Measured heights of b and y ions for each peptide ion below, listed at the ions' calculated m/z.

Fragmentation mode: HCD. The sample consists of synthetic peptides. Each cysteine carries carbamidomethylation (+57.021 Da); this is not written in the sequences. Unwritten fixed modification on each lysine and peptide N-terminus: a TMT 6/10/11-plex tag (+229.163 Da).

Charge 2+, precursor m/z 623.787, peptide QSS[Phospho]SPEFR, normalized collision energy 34
mass_to_charge: 175.12 int: 44.0 ion: y1
mass_to_charge: 322.19 int: 100.0 ion: y2
mass_to_charge: 358.23 int: 25.0 ion: b1
mass_to_charge: 445.26 int: 7.0 ion: b2
mass_to_charge: 548.28 int: 21.0 ion: y4
mass_to_charge: 635.31 int: 24.0 ion: y5
mass_to_charge: 925.39 int: 7.0 ion: b6
mass_to_charge: 1072.45 int: 3.0 ion: b7

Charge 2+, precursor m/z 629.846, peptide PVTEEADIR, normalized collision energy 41
mass_to_charge: 175.12 int: 35.0 ion: y1
mass_to_charge: 288.20 int: 100.0 ion: y2
mass_to_charge: 327.22 int: 1.0 ion: b1
mass_to_charge: 426.29 int: 9.0 ion: b2
mass_to_charge: 474.27 int: 2.0 ion: y4
mass_to_charge: 527.34 int: 5.0 ion: b3
mass_to_charge: 603.31 int: 2.0 ion: y5
mass_to_charge: 656.38 int: 7.0 ion: b4
mass_to_charge: 785.42 int: 8.0 ion: b5
mass_to_charge: 856.46 int: 3.0 ion: b6
mass_to_charge: 971.49 int: 11.0 ion: b7

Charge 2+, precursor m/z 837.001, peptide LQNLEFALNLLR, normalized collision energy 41
mass_to_charge: 175.12 int: 88.0 ion: y1
mass_to_charge: 288.20 int: 12.0 ion: y2
mass_to_charge: 343.25 int: 65.0 ion: b1
mass_to_charge: 350.23 int: 1.0 ion: y6^2
mass_to_charge: 401.29 int: 12.0 ion: y3
mass_to_charge: 471.31 int: 43.0 ion: b2
mass_to_charge: 515.33 int: 12.0 ion: y4
mass_to_charge: 585.36 int: 58.0 ion: b3
mass_to_charge: 628.41 int: 10.0 ion: y5
mass_to_charge: 698.44 int: 35.0 ion: b4
mass_to_charge: 699.45 int: 19.0 ion: y6
mass_to_charge: 827.48 int: 100.0 ion: b5
mass_to_charge: 846.52 int: 40.0 ion: y7
mass_to_charge: 974.55 int: 42.0 ion: b6
mass_to_charge: 975.56 int: 31.0 ion: y8
mass_to_charge: 1045.59 int: 47.0 ion: b7
mass_to_charge: 1088.65 int: 14.0 ion: y9
mass_to_charge: 1158.67 int: 12.0 ion: b8
mass_to_charge: 1202.69 int: 18.0 ion: y10
mass_to_charge: 1272.71 int: 11.0 ion: b9
mass_to_charge: 1330.75 int: 22.0 ion: y11
mass_to_charge: 1385.80 int: 2.0 ion: b10

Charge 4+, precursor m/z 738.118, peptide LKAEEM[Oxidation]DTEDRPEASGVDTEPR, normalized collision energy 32
mass_to_charge: 272.17 int: 100.0 ion: y2
mass_to_charge: 450.80 int: 7.7 ion: b4^2
mass_to_charge: 502.26 int: 46.1 ion: y4
mass_to_charge: 515.32 int: 7.7 ion: b5^2
mass_to_charge: 598.31 int: 15.4 ion: b11^3
mass_to_charge: 646.35 int: 23.1 ion: b7^2
mass_to_charge: 657.33 int: 23.1 ion: y12^2
mass_to_charge: 714.84 int: 23.1 ion: y13^2
mass_to_charge: 761.40 int: 15.4 ion: b9^2
mass_to_charge: 816.74 int: 69.2 ion: b18^3
mass_to_charge: 818.91 int: 15.4 ion: b10^2
mass_to_charge: 829.88 int: 23.1 ion: y15^2
mass_to_charge: 850.42 int: 7.7 ion: b19^3
mass_to_charge: 893.43 int: 53.9 ion: b20^3
mass_to_charge: 931.45 int: 23.1 ion: y9
mass_to_charge: 1157.54 int: 7.7 ion: y11

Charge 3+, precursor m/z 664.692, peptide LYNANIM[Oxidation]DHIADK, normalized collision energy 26
mass_to_charge: 343.25 int: 8.0 ion: b1
mass_to_charge: 376.28 int: 32.0 ion: y1
mass_to_charge: 406.75 int: 26.0 ion: y5^2
mass_to_charge: 464.26 int: 6.0 ion: y6^2
mass_to_charge: 491.30 int: 17.0 ion: y2
mass_to_charge: 506.32 int: 3.0 ion: b2
mass_to_charge: 537.78 int: 9.0 ion: y7^2
mass_to_charge: 562.34 int: 100.0 ion: y3
mass_to_charge: 594.32 int: 7.0 ion: y8^2
mass_to_charge: 620.36 int: 7.0 ion: b3
mass_to_charge: 651.34 int: 4.0 ion: y9^2
mass_to_charge: 659.33 int: 75.0 ion: b9^2
mass_to_charge: 675.42 int: 38.0 ion: y4
mass_to_charge: 691.40 int: 4.0 ion: b4
mass_to_charge: 715.87 int: 49.0 ion: b10^2
mass_to_charge: 751.39 int: 15.0 ion: b11^2
mass_to_charge: 805.44 int: 17.0 ion: b5
mass_to_charge: 808.90 int: 19.0 ion: b12^2
mass_to_charge: 812.48 int: 8.0 ion: y5
mass_to_charge: 825.41 int: 7.0 ion: y12^2
mass_to_charge: 927.51 int: 8.0 ion: y6
mass_to_charge: 1065.56 int: 6.0 ion: b7
mass_to_charge: 1180.59 int: 10.0 ion: b8